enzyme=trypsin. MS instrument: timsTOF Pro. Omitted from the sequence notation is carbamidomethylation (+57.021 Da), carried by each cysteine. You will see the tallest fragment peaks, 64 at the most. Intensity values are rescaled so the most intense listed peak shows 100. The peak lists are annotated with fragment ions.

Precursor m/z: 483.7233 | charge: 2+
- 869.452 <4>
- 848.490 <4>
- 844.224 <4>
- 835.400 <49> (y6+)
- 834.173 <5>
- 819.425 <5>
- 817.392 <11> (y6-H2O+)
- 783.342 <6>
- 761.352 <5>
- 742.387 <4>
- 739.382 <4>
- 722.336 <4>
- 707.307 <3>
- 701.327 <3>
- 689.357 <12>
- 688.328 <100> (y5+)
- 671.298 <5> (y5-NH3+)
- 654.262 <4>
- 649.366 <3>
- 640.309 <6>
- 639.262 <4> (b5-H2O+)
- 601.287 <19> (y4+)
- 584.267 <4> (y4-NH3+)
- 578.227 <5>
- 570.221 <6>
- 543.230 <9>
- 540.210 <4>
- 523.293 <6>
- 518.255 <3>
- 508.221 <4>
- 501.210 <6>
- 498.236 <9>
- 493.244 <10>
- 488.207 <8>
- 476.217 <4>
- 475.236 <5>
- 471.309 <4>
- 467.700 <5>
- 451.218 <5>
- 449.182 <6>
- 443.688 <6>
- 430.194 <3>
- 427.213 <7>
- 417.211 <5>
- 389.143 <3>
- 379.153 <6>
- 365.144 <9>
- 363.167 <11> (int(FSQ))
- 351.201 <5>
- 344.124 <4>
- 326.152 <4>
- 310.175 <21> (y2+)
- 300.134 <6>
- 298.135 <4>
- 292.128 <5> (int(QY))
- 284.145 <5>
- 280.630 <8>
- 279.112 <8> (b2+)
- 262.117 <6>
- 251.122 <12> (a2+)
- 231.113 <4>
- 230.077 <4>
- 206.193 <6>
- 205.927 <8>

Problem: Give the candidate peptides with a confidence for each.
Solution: {"MFSQYYK": "95%"}